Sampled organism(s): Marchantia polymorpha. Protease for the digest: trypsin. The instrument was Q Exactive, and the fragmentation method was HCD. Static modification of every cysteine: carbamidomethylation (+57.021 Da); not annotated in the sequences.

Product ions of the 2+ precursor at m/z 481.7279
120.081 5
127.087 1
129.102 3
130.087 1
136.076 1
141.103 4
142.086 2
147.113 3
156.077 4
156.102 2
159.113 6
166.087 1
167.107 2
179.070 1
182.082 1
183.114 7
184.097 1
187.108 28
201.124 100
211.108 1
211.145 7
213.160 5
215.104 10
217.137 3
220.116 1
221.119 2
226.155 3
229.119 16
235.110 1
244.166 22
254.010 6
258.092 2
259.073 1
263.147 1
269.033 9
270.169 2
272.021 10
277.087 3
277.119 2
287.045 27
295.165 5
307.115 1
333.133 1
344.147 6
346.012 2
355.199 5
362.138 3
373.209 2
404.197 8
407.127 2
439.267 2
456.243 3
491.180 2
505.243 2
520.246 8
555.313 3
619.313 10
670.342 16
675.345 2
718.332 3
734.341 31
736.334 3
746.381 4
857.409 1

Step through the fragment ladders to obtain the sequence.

Neutral mass 961.441 Da (precursor m/z 481.7279, 2+).

From the C-terminus, the y series, with water plus one proton (19.018) as its origin:
y1 147.113: +128.095 = K
y2 244.166: +97.053 = P
y3 373.209: +129.043 = E
y4 520.246: +147.037 = M(+15.99)
y5 619.313: +99.067 = V
y6 734.341: +115.028 = D
Interval from the last y ion to the full peptide (MH+): 228.11 = possibly D + L/I, or E + V, or M + P

b series, N-terminal residue first, counted from a proton (1.007):
b2 229.119: +228.112 = possibly D + L/I, or E + V, or M + P
b3 344.147: +115.028 = D

What the steps support is {228.112}DVM[+15.9949]EPK; they leave the rest open.

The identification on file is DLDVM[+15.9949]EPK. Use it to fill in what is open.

228.112 = DL (calculated 228.111)
Peptide mass: 961.443 Da (calculated).

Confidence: high
Peaks accounted for:
201.12  a2
734.34  y6
187.11  int(DV-CO)
244.17  y2
670.34  y6-CH4SO
229.12  b2
619.31  y5
215.10  int(DV)
520.25  y4
344.15  b3
355.20  y3-H2O
226.16  y2-H2O
147.11  y1
277.09  int(M[+15.9949]E)
555.31  y5-CH4SO
362.14  int(DVM[+15.9949])
129.10  y1-H2O
456.24  y4-CH4SO
373.21  y3
491.18  int(DVM[+15.9949]E)
130.09  y1-NH3
211.11  b2-H2O
259.07  int(M[+15.9949]E-H2O)